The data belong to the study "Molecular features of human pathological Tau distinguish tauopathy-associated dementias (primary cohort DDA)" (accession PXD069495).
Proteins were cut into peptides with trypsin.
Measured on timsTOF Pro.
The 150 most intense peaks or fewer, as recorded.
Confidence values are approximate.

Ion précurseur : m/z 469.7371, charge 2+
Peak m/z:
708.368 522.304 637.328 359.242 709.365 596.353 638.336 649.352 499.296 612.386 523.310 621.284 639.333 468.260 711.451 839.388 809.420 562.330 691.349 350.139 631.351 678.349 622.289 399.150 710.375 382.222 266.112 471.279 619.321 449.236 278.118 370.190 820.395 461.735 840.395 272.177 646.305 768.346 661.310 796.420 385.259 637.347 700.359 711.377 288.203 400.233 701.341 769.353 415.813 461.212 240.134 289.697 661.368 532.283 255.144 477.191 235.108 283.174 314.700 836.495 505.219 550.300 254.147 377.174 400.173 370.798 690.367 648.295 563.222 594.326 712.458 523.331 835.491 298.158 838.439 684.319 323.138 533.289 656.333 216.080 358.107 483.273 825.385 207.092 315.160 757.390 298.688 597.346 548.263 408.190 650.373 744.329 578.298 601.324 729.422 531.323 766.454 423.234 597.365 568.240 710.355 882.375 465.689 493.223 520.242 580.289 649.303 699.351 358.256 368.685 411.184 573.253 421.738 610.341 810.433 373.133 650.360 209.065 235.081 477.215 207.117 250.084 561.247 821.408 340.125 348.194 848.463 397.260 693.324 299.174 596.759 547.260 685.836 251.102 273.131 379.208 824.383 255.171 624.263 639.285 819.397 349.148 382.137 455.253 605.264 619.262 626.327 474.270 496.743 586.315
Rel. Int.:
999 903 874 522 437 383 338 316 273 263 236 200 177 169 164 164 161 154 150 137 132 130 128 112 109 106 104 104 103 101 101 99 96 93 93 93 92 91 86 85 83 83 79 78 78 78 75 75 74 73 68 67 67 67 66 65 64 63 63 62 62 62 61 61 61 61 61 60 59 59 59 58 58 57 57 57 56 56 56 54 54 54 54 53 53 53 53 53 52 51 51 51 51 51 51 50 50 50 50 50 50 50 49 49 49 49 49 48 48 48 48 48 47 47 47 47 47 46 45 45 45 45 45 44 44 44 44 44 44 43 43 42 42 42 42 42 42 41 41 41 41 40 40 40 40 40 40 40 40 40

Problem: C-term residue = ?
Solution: Residue: arginine (R).

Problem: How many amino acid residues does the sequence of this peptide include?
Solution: Peptide length = 8 residues.

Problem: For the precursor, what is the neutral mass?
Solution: A neutral mass of 937.460 Da follows from (m/z − 1.00728) × 2.

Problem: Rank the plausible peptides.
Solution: ETADYAIR
Confidence: secure

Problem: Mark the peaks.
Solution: 288.203 (y2 +IR), 359.242 (y3 +A), 522.304 (y4 +Y), 637.328 (y5 +D), 708.368 (y6 +A), 809.420 (y7 +T), 619.321 (y5-18), 690.367 (y6-18), 691.349 (y6-17), 399.150 (b4-18), 461.212 (parent-17^2+), 348.194 (internal YAI), 523.310 (y4 isotope), 638.336 (y5 isotope), 709.365 (y6 isotope)

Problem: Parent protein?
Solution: AP-2 complex subunit alpha-1 (AP2A1, O95782), residues 414 to 421.